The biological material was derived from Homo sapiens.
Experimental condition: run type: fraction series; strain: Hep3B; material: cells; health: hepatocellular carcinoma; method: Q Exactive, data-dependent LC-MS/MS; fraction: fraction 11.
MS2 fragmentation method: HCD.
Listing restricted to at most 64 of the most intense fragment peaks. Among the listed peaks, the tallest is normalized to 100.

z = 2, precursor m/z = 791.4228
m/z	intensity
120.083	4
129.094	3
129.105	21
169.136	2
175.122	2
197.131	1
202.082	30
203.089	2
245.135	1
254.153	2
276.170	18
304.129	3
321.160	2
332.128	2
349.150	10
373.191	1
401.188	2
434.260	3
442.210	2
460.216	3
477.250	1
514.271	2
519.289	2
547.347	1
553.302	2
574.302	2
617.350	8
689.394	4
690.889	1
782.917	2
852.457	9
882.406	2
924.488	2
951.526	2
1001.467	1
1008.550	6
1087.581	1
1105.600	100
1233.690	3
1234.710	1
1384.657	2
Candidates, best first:
1) SNFKPGVYAVSVTGR - 99%
Theoretical neutral mass: 1580.8311 Da; Precursor error: -0.0 ppm; Matched intensity: 80%; Backbone bonds with an ion: 9 of 14; Precursor neutral mass: 1580.831 Da; Order taken from the database: S1-N2, A9-V10, S11-G14
Peak identities:
120.083,imm(F)
175.122,y_1
202.082,b_2
276.170,int FK
321.160,a_3
332.128,b_3-17
349.150,b_3
460.216,b_4-17
477.250,b_4
519.289,y_5
553.302,y_11(2+)
574.302,b_5
617.350,y_12(2+)
689.394,y_7
690.889,y_13(2+)
782.917,p-17(2+)
852.457,y_8
951.526,y_9
1008.550,y_10
1087.581,y_11-18
1105.600,y_11
1233.690,y_12